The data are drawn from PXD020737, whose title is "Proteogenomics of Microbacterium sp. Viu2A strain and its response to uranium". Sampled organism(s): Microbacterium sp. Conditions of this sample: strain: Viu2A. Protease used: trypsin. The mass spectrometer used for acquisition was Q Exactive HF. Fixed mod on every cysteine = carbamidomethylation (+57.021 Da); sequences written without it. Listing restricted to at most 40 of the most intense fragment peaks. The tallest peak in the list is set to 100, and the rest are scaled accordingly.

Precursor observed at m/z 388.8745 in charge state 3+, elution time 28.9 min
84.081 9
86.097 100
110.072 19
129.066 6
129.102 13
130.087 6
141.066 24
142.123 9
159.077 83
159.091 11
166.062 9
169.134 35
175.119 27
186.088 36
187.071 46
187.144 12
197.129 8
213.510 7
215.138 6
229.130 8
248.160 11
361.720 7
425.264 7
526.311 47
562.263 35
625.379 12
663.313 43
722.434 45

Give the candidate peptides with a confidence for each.
1) DAAGGAPVTLHR (prob. 0.99)

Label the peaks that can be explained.
- immonium L/I, 86.097
- immonium H, 110.072
- int AG, 129.066
- a(2), 159.077
- int PV-CO, 169.134
- y(1), 175.119
- int AGG, 186.088
- b(2), 187.071
- int TL-CO, 187.144
- int PV, 197.129
- int TL, 215.138
- y(6)++, 361.720
- y(3), 425.264
- y(4), 526.311
- y(5), 625.379
- y(6), 722.434

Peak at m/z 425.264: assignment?
It is y(3) at m/z 425.264: the last 3 residues (LHR), charge 1+.